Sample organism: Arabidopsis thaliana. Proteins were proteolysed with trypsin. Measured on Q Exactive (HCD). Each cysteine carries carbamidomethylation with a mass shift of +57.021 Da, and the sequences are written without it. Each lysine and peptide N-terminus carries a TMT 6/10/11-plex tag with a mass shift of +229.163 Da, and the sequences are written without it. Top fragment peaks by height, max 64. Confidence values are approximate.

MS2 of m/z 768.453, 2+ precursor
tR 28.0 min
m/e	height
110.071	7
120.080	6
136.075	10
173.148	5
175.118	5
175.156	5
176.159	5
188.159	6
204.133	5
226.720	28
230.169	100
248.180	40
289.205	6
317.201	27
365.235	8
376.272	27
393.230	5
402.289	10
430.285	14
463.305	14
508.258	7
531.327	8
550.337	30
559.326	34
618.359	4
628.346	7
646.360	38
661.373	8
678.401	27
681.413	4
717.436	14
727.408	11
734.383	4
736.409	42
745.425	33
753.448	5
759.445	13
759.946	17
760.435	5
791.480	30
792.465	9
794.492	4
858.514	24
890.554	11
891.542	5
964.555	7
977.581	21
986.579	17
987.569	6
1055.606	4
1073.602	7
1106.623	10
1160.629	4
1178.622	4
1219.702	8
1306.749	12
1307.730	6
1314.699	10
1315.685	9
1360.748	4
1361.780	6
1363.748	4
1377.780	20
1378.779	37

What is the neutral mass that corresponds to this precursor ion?
1534.891 Da, the result of (m/z minus 1.00728) times 2.

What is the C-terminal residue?
K, lysine.

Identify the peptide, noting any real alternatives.
SLESVLQSSK (near certain, 99%)

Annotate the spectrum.
y1 at 376.272 | y2 at 463.305 | y3 at 550.337 | y4 at 678.401 | y5 at 791.480 | y6 at 890.554 | y7 at 977.581 | y8 at 1106.623 | y9 at 1219.702 | b1 at 317.201 | b2 at 430.285 | b3 at 559.326 | b4 at 646.360 | b5 at 745.425 | b6 at 858.514 | b7 at 986.579 | b8 at 1073.602 | b9 at 1160.629 | y4-NH3 at 661.373 | b4-H2O at 628.346 | b5-H2O at 727.408 | b8-H2O at 1055.606 | a1 at 289.205 | a2 at 402.289 | a3 at 531.327 | a4 at 618.359 | a5 at 717.436 | parent-H2O^2+ at 759.445 | parent-NH3^2+ at 759.946 | intact tag at 230.169 | parent-NH3^2+ iso1 at 760.435 | y6 iso1 at 891.542 | b7 iso1 at 987.569

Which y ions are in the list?
y1, y2, y3, y4, y5, y6, y7, y8 and y9.

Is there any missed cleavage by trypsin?
No missed sites.

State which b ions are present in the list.
b1, b2, b3, b4, b5, b6, b7, b8 and b9.